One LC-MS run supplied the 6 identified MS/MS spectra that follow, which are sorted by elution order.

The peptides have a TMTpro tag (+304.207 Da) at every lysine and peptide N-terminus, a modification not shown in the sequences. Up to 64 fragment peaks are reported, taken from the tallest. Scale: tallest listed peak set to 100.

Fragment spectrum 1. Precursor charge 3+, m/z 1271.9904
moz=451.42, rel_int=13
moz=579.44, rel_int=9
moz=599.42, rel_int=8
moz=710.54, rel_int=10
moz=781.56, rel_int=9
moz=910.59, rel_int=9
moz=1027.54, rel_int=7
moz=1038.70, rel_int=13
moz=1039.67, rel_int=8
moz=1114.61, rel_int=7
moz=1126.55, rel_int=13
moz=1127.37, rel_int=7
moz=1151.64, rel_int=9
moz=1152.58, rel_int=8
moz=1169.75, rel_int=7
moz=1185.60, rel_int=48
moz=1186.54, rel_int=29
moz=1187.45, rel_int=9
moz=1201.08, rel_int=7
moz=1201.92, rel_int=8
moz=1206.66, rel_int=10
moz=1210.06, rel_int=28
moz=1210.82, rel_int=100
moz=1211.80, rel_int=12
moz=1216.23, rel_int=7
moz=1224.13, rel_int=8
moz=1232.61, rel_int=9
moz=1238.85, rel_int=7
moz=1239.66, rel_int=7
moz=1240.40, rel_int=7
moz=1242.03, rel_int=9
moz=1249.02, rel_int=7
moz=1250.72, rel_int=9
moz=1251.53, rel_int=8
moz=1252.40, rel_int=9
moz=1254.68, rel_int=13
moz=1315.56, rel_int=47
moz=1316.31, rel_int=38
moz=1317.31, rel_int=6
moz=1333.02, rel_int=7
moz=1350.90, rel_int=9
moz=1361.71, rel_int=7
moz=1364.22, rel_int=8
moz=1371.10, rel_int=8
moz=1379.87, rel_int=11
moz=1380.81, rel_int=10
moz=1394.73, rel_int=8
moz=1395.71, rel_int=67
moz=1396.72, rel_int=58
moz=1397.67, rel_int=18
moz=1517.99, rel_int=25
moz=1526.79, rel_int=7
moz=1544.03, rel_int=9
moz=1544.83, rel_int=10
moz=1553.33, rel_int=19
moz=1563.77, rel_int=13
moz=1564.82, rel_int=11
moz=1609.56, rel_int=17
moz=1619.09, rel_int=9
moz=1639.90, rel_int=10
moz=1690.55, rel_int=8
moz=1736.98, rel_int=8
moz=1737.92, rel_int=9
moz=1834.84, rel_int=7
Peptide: MYPTDDSAPLPAGTLDQPLFEVIQEAMQK (99%)
Matched peaks: 1395.71 [b10], 1396.72 [b10+i], 1185.60 [b8], 1315.56 [y21²⁺], 1186.54 [b8+i], 1609.56 [b27-H2O²⁺], 1038.70 [y6], 451.42 [y1], 1126.55 [y17²⁺], 1254.68 [a9], 1563.77 [b12], 1564.82 [b12+i], 1379.87 [y9], 710.54 [y3], 1380.81 [y9+i], 1639.90 [y11], 579.44 [y2], 910.59 [y5], 1250.72 [y8], 781.56 [y4], 1350.90 [y22²⁺], 1544.03 [b26-H2O²⁺], 1737.92 [y12+i], 1151.64 [y7], 1736.98 [y12], 599.42 [b2], 1394.73 [y23²⁺], 1251.53 [y8+i], 1152.58 [y7+i], 1834.84 [b15], 1526.79 [y10], 1361.71 [y9-H2O], 1027.54 [b6], 1114.61 [b7]

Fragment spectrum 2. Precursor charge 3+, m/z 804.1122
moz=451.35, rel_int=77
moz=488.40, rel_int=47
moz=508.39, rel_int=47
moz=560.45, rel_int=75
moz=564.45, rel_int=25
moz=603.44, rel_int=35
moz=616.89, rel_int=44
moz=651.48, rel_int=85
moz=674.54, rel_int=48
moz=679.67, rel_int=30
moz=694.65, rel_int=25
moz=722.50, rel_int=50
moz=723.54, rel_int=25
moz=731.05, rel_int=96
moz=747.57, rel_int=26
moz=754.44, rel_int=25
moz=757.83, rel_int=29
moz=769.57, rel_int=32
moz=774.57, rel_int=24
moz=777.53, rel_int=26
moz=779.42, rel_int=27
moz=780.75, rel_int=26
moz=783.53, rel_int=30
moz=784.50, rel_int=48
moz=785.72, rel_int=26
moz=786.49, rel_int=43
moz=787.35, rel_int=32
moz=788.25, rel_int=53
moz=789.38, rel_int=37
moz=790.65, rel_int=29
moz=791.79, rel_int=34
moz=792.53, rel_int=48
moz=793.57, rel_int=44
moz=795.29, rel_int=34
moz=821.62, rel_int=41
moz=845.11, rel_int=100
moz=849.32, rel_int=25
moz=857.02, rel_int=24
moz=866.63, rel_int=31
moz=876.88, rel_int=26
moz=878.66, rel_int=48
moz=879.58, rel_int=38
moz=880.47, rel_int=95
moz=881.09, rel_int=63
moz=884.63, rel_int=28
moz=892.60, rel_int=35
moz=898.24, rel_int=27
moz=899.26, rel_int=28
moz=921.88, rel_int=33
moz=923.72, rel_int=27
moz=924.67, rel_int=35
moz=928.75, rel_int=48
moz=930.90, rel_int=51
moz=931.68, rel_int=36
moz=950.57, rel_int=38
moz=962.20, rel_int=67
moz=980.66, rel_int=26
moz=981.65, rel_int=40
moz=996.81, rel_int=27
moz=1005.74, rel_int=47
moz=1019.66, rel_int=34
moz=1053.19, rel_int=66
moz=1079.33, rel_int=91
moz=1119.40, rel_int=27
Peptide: VEMLDNLLDIEVAYSLLR (90%)
Matched peaks: 845.11 [b12²⁺], 731.05 [b10²⁺], 880.47 [b13²⁺], 651.48 [y5], 962.20 [b14²⁺], 722.50 [y6], 674.54 [b9²⁺], 488.40 [y4], 1005.74 [b15²⁺], 821.62 [y7], 950.57 [y8], 892.60 [b5], 996.81 [b15-H2O²⁺], 777.53 [b4], 723.54 [y6+i]

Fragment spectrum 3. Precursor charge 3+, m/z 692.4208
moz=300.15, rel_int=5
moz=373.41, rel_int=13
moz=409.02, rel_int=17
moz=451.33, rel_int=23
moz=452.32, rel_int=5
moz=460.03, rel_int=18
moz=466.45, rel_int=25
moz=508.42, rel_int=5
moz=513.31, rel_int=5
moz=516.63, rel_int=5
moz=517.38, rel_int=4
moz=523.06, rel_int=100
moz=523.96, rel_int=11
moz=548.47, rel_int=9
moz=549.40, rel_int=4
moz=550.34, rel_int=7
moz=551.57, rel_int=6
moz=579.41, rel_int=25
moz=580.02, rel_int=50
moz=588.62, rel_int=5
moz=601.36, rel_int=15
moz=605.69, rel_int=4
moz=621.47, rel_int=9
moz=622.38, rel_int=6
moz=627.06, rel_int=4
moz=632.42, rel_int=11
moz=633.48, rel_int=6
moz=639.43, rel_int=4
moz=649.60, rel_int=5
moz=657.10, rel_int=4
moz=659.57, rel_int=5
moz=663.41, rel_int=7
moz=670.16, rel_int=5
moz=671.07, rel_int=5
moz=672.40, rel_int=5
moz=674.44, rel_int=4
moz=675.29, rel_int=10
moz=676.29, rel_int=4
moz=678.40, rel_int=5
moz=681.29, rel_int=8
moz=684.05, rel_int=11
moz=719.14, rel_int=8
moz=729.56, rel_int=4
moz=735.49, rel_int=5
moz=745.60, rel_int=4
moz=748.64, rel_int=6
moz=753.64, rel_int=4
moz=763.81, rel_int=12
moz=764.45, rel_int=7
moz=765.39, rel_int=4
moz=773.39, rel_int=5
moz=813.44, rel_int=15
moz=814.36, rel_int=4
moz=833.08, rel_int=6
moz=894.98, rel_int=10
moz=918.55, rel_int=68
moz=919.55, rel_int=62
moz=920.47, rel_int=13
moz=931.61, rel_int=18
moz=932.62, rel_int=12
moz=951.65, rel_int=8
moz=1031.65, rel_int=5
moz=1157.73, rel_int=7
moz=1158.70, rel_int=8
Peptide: DVILADLLPSLAVYLR (99%)
Matched peaks: 523.06 [b7²⁺], 918.55 [y8], 466.45 [b6²⁺], 579.41 [b8²⁺], 451.33 [y3], 460.03 [y8²⁺], 931.61 [b6], 409.02 [b5²⁺], 813.44 [b13²⁺], 373.41 [b4²⁺], 932.62 [b6+i], 763.81 [b12²⁺], 632.42 [b3], 894.98 [b14²⁺], 621.47 [y5], 719.14 [b11-H2O²⁺], 1157.73 [b8], 550.34 [y4], 633.48 [b3+i], 1031.65 [y9], 452.32 [y3+i], 745.60 [b4]

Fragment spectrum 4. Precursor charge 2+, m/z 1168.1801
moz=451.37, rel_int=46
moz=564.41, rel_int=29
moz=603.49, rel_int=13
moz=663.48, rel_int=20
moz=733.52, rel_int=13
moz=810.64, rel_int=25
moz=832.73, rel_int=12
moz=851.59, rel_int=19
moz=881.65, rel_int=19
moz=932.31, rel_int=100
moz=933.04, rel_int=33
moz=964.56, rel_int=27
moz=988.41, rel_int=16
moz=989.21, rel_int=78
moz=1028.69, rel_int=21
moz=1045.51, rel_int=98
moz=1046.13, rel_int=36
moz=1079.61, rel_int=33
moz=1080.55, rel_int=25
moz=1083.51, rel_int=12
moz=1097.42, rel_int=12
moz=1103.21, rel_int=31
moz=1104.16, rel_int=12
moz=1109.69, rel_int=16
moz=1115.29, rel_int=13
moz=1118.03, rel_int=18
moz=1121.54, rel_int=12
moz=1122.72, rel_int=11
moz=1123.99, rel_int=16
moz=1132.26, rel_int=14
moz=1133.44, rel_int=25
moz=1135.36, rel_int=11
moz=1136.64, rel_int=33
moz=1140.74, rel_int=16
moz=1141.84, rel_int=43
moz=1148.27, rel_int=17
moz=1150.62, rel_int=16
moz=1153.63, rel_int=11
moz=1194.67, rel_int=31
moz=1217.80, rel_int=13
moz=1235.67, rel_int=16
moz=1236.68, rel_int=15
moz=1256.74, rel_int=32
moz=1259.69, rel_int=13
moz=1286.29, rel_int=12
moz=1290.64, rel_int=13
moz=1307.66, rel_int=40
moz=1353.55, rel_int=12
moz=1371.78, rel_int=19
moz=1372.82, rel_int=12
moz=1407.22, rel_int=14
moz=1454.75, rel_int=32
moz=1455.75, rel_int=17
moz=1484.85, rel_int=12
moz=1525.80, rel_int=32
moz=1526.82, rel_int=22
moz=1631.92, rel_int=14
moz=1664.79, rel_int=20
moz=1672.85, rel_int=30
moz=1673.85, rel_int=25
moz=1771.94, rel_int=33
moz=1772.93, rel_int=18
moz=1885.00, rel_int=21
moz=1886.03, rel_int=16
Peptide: ALNTFIDDLFAFVIK (99%)
Matched peaks: 451.37 [y1], 1141.84 [y7], 1307.66 [b9], 1771.94 [b13], 1079.61 [b7], 1256.74 [y8], 1525.80 [b11], 1454.75 [b10], 1194.67 [b8], 1672.85 [b12], 564.41 [y2], 964.56 [b6], 1673.85 [b12+i], 1080.55 [b7+i], 810.64 [y4], 1526.82 [b11+i], 1028.69 [y6], 1885.00 [b14], 663.48 [y3], 851.59 [b5], 1371.78 [y9], 881.65 [y5], 1772.93 [b13+i], 1455.75 [b10+i], 1886.03 [b14+i], 1631.92 [y11], 603.49 [b3], 1290.64 [b9-NH3], 1372.82 [y9+i], 1484.85 [y10]

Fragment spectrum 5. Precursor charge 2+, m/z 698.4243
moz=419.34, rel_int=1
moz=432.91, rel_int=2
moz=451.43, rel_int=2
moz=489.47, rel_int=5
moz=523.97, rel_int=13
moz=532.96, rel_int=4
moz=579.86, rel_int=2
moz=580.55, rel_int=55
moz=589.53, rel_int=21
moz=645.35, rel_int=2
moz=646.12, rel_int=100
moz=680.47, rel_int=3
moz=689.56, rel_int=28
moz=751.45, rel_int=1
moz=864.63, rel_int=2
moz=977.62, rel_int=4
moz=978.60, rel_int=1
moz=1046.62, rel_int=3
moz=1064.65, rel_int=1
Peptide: FLDALISLLS (90%)
Matched peaks: 689.56 [prec-H2O²⁺], 977.62 [b6], 1046.62 [b7-H2O], 680.47 [b3], 864.63 [b5], 978.60 [b6+i], 751.45 [b4], 1064.65 [b7], 419.34 [y4]

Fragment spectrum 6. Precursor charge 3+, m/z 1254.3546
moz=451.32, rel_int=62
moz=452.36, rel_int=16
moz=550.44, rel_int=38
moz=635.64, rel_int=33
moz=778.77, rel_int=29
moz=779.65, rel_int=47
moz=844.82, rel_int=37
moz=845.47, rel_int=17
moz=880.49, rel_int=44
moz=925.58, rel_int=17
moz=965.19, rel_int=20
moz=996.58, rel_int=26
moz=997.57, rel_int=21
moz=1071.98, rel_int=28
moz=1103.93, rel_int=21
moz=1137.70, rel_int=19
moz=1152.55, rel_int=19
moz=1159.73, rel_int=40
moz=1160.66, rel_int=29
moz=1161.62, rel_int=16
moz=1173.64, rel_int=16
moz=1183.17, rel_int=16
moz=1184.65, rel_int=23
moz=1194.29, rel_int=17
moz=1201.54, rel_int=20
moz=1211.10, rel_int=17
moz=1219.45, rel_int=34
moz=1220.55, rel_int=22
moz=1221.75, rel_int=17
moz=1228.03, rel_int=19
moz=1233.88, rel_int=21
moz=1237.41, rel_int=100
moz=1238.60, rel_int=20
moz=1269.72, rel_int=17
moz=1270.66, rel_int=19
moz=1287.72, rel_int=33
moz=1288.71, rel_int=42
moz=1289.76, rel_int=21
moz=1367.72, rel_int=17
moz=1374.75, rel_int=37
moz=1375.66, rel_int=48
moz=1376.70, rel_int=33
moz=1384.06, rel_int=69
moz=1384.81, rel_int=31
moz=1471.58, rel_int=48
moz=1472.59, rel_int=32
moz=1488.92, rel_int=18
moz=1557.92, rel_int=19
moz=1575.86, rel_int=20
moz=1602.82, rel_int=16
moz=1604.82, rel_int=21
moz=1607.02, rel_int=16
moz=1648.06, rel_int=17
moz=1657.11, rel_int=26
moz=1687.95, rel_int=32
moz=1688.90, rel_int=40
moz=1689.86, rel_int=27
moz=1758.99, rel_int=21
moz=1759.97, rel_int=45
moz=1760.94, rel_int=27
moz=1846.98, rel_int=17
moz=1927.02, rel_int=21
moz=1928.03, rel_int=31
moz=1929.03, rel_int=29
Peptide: SPENVIETISSLLASVTLDLSQYAM(ox)DIVK (90%)
Matched peaks: 1237.41 [y20²⁺ or b21²⁺], 451.32 [y1], 880.49 [b14²⁺], 1688.90 [b13+i], 1159.73 [y7], 550.44 [y2], 1374.75 [y9 or b10], 1287.72 [y8 or b9], 1687.95 [b13], 1160.66 [y7+i], 996.58 [y6], 1758.99 [b14], 997.57 [y6+i], 1137.70 [b19²⁺], 1270.66 [b9-NH3 or y8-NH3], 1557.92 [b12-NH3], 1269.72 [b9-H2O or y8-H2O], 1194.29 [y19²⁺ or b20²⁺], 925.58 [y5], 452.36 [y1+i], 1602.82 [y11]

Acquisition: Organism: Homo sapiens. Experimental condition: strain: HEK293T; material: cultured cells; extract: AHA-labelled newly synthesized proteins, streptavidin enrichment. Digest: trypsin. The mass spectrometer used was Orbitrap Fusion Lumos, with CID as the fragmentation method. Expect fragment mass errors of up to 0.5 m/z.